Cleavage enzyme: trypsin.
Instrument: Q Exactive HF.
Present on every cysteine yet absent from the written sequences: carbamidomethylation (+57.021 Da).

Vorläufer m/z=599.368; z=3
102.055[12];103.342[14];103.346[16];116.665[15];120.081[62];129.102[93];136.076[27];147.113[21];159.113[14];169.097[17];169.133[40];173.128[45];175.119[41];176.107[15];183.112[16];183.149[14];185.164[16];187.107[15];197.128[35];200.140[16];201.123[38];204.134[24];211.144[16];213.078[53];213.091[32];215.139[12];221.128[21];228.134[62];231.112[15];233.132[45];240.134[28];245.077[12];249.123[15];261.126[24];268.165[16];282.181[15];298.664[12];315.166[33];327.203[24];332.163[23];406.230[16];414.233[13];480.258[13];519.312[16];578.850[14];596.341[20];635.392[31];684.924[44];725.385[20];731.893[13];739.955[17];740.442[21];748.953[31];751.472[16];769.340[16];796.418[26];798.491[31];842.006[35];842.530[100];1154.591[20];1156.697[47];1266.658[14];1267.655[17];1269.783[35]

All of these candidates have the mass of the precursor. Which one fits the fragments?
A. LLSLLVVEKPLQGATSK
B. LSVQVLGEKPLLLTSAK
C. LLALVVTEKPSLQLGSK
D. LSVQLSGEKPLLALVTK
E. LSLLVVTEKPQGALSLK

LSVQVLGEKPLLLTSAK (B).

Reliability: almost certain, 99%
Fragment annotation:
mz,ion
147.113,y1
406.230,y4
519.312,y5
842.530,y8
1156.697,y11
578.850,y11++
1269.783,y12
635.392,y12++
684.924,y13++
748.953,y14++
798.491,y15++
842.006,y16++
201.123,b2
129.102,y1-H2O
200.140,y2-H2O
739.955,y14-H2O++
740.442,y14-NH3++
183.112,b2-H2O
282.181,b3-H2O
173.128,a2
315.166,SVQ internal
327.203,VQV internal
414.233,SVQV internal
102.055,E immonium